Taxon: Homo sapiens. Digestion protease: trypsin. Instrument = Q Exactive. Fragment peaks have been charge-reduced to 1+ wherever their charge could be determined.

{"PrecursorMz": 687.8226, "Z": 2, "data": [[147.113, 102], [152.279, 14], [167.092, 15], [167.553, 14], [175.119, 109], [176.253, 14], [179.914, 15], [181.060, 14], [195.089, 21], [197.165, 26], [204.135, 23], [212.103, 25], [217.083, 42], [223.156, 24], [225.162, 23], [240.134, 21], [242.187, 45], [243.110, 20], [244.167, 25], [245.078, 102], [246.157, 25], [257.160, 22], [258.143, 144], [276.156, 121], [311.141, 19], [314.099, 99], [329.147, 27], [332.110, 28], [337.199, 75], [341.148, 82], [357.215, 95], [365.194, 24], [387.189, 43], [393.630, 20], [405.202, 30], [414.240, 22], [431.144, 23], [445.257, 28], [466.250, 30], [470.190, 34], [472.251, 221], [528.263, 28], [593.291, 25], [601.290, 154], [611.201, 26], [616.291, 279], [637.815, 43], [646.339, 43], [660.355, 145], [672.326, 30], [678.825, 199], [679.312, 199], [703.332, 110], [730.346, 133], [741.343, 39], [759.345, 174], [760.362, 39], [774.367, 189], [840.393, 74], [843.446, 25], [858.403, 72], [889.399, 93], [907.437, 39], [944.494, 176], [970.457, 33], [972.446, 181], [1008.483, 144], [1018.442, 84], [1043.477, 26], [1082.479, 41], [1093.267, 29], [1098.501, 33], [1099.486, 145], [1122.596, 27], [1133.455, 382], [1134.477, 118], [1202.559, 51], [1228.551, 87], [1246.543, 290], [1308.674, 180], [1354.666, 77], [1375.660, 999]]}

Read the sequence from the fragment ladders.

The precursor sits at m/z 687.8226 with charge 2+, so the neutral mass is 1373.631 Da.

The y series goes from the C-terminus, and its starting value is water plus a proton (19.018):
y1 147.113: +128.095 = K
y2 276.156: +129.043 = E
y3 405.202: +129.046 = E
y5 616.291: +211.089 = perhaps N + P (order unknown)
y6 703.332: +87.041 = S
y7 774.367: +71.035 = A
y8 889.399: +115.032 = D
y9 1018.442: +129.043 = E
y10 1133.455: +115.013 = D
y11 1246.543: +113.088 = L/I
Spacing between the final y ion and MH+: 128.09 = K

b series, N-terminal residue first, counted from a proton (1.007):
b2 242.187: +241.180 = perhaps K + L/I (order unknown)
b3 357.215: +115.028 = D
b5 601.290: +244.075 = perhaps D + E, or M(+15.99) + P (order unknown)
b6 672.326: +71.036 = A
b7 759.345: +87.019 = S
b9 970.457: +211.112 = perhaps N + P (order unknown)
b10 1099.486: +129.029 = E
From the last b ion to the whole peptide (MH+, less water): 257.14 = perhaps E + K, or R + T (order unknown)

So far the sequence reads KLDEDAS[211.112 Da]EEK, with masses in place of the unread parts. L = Leu or Ile.

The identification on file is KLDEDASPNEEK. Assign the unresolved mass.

211.112 = PN (calculated 211.096)
Its calculated mass is 1373.631 Da, and the precursor gives 1373.631.

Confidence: 99%
Peak assignments:
- 147.11: y1
- 276.16: y2
- 405.20: y3
- 616.29: y5
- 703.33: y6
- 774.37: y7
- 889.40: y8
- 1018.44: y9
- 1133.46: y10
- 1246.54: y11
- 242.19: b2
- 357.22: b3
- 601.29: b5
- 672.33: b6
- 759.35: b7
- 970.46: b9
- 1099.49: b10
- 1228.55: b11
- 258.14: y2-H2O
- 387.19: y3-H2O
- 225.16: b2-NH3
- 741.34: b7-H2O
- 1082.48: b10-NH3
- 678.83: p-H2O++
- 679.31: p-NH3++
- 212.10: internal PN
- 217.08: internal DE-CO
- 245.08: internal DE
- 341.15: internal PNE
- 431.14: internal DEDA
- 470.19: internal PNEE